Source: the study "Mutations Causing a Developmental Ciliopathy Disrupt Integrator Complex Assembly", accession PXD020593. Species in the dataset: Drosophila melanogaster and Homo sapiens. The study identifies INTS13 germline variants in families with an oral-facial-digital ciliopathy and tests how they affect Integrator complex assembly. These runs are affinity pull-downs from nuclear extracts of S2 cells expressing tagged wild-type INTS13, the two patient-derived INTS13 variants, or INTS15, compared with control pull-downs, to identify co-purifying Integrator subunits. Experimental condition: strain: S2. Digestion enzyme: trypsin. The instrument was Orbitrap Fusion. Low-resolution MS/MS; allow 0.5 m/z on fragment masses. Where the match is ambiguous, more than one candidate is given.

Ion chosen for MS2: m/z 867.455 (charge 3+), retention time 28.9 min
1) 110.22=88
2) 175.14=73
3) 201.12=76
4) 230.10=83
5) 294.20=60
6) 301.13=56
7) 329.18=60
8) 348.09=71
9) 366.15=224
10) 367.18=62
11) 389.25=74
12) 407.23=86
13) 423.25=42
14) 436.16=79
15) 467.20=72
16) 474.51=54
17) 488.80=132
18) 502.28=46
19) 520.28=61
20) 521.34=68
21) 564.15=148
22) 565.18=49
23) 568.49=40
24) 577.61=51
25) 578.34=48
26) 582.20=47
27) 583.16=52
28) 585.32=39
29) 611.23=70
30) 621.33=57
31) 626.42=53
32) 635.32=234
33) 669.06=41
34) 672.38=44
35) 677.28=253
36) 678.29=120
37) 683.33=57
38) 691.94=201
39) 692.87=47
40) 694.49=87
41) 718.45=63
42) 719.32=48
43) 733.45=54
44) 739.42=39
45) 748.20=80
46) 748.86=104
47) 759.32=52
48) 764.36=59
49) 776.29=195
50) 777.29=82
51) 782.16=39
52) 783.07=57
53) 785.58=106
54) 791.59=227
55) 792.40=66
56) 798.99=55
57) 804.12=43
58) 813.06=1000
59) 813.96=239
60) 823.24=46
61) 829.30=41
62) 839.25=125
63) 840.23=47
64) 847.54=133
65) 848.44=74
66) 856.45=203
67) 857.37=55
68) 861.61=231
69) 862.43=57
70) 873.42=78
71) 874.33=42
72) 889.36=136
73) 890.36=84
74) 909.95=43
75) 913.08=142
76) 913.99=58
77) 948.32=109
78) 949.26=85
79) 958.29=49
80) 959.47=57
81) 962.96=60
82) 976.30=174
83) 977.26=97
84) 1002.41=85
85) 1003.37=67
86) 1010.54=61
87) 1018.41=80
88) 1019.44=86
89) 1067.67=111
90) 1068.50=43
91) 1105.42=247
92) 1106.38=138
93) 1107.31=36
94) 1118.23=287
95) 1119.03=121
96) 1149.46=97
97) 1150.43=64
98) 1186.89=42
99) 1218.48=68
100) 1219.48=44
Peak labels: {"175.14": "y1", "348.09": "b3-H2O", "366.15": "b3", "367.18": "b3 isotope", "436.16": "y3", "467.20": "b4", "488.80": "b9++", "564.15": "y4", "565.18": "y4 isotope", "582.20": "b5", "635.32": "b12++", "677.28": "y5", "678.29": "y5 isotope", "691.94": "b13++", "748.86": "b14++", "776.29": "y6", "777.29": "y6 isotope", "782.16": "b7", "791.59": "y21+++ or b15++", "813.06": "y14++", "839.25": "b8", "840.23": "b8 isotope", "847.54": "b16-H2O++", "856.45": "b16++", "861.61": "parent-H2O+++", "889.36": "y7", "890.36": "y7 isotope", "909.95": "y16++", "913.08": "b17++", "948.32": "a9", "958.29": "b9-H2O", "959.47": "y17++", "976.30": "b9", "977.26": "b9 isotope", "1018.41": "y8", "1019.44": "b19++", "1067.67": "y19++", "1105.42": "y9", "1106.38": "y9 isotope", "1118.23": "y20++", "1218.48": "y10", "1219.48": "y10 isotope"}
Proposed sequence: DIHTDTVGHPPVLISELVLQC(cam)TR
Confidence: 0.99
Mods: carbamidomethylation on C21 | Calculated mass: 2599.3428 Da | Explained intensity: 62% | Cleavages seen: 17 of 22 | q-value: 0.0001 | Organism: Drosophila melanogaster | Stretches of unproven order: D1-H3, P10-V12, C21-T22